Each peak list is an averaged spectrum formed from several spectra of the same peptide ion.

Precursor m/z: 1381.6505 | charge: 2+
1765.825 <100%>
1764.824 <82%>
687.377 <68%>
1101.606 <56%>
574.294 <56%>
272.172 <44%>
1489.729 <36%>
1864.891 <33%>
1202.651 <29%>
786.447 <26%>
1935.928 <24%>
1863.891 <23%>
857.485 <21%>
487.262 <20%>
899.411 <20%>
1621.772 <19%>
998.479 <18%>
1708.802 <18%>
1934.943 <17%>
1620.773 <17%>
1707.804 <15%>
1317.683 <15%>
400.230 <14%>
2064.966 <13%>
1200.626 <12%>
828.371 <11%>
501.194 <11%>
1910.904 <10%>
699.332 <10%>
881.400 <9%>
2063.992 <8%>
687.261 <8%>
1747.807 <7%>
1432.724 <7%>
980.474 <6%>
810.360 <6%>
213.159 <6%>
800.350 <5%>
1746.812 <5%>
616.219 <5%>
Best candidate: VLGEN[+0.9840]GQEAVGSMGDDTPFAVLSSQPR, leaning, 65%; or VLGENGQ[+0.9840]EAVGSMGDDTPFAVLSSQPR, doubtful, 35%
Organism: Escherichia coli
Ion assignments for the first candidate: b2 213.16, y2 272.17, y3 400.23, y4 487.26, y5 574.29, y6 687.38, b7 699.33, y7 786.45, b8-H2O 810.36, b8 828.37, y8 857.49, b9-H2O 881.40, b9 899.41, b10-H2O 980.47, b10 998.48, y10 1101.61, y11 1202.65, y12 1317.68, y14 1489.73, y15 1620.77, y15 M+1 1621.77, y16 1707.80, y16 M+1 1708.80, y17-H2O 1746.81, y17-NH3 1747.81, y17 1764.82, y17 M+1 1765.83, y18 1863.89, y18 M+1 1864.89, y19 1934.94, y19 M+1 1935.93

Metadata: Species sampled: Escherichia coli. Acquired with HCD fragmentation.